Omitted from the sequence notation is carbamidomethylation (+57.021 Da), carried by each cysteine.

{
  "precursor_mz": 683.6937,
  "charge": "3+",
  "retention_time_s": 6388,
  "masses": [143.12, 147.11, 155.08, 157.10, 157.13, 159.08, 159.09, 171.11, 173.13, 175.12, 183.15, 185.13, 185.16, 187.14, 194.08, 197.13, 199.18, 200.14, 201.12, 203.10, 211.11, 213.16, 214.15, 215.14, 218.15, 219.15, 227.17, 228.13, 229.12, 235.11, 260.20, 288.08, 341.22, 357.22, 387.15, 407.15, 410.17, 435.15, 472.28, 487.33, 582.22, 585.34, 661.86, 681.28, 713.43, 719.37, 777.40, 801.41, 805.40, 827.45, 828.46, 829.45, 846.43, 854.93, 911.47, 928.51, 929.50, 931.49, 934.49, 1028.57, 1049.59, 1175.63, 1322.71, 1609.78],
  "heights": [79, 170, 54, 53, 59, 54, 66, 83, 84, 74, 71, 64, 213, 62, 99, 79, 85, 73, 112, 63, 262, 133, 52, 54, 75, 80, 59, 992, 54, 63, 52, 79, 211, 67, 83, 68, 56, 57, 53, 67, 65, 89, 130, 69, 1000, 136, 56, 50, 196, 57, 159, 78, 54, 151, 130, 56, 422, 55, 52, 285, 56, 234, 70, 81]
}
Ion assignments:
m/z 147.11: y1 +K
m/z 218.15: y2 +A
m/z 487.33: y4 +RL
m/z 713.43: y6 +PE
m/z 357.22: y6^2
m/z 828.46: y7 +N(+0.98)
m/z 929.50: y8 +T
m/z 1028.57: y9 +V
m/z 1175.63: y10 +F
m/z 1322.71: y11 +F
m/z 661.86: y11^2
m/z 719.37: y12^2 +D
m/z 1609.78: y14 +GD
m/z 805.40: y14^2
m/z 854.93: y15^2 +V
m/z 911.47: y16^2 +I
m/z 228.13: b2 +VQ
m/z 341.22: b3 +I
m/z 201.12: y2-NH3
m/z 211.11: b2-NH3
m/z 200.14: a2
m/z 157.10: VG internal
m/z 157.13: LA-CO internal
m/z 185.13: LA internal
m/z 185.16: IV-CO internal
m/z 213.16: IV internal
m/z 288.08: GDD internal
m/z 387.15: VGDD internal
m/z 410.17: DFF internal
m/z 435.15: GDDF internal
Sequence: VQIVGDDFFVTN(+0.98)PERLAK (0.50); alternatively VQLVGDDFFVTN(+0.98)PERLAK (0.50)
The sequence fits with Ile and with Leu.

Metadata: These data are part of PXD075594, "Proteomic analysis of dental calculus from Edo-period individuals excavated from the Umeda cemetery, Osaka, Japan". Experimental condition: organism: Homo sapiens; material: dental calculus (archaeological). Proteins were cut into peptides with trypsin. Data were collected with HCD fragmentation on Q Exactive Plus.